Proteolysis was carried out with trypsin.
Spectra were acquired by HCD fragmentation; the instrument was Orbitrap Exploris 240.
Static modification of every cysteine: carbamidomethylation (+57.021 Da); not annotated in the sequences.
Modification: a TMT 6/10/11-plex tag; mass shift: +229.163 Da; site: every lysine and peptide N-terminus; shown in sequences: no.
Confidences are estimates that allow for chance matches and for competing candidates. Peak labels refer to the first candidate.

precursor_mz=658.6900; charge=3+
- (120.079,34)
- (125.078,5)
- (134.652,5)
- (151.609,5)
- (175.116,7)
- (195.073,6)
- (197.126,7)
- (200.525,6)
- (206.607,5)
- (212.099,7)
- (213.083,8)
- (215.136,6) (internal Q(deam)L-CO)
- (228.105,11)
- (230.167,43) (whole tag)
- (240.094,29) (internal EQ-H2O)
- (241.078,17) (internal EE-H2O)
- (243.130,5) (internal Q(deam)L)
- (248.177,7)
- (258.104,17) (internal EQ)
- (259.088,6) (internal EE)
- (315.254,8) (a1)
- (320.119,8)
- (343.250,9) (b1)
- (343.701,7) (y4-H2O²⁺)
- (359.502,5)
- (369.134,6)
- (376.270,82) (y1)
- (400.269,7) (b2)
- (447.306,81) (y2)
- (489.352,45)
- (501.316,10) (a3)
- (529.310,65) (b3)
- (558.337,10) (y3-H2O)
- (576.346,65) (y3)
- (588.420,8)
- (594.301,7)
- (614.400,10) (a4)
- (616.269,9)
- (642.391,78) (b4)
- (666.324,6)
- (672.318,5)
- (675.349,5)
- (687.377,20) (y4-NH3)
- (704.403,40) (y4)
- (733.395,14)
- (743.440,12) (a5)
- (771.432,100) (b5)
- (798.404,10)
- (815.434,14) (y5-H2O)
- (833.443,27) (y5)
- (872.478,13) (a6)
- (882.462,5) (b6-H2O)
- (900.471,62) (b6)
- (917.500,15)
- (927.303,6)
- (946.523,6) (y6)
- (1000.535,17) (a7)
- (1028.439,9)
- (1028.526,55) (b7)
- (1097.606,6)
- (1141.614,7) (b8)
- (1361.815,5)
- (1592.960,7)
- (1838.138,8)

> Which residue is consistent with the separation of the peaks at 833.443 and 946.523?
gap=113.080; residue=leucine or isoleucine (L/I); residue mass=113.084

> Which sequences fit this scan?
1) IGQ(deam)LEEQLEQEAK | very strong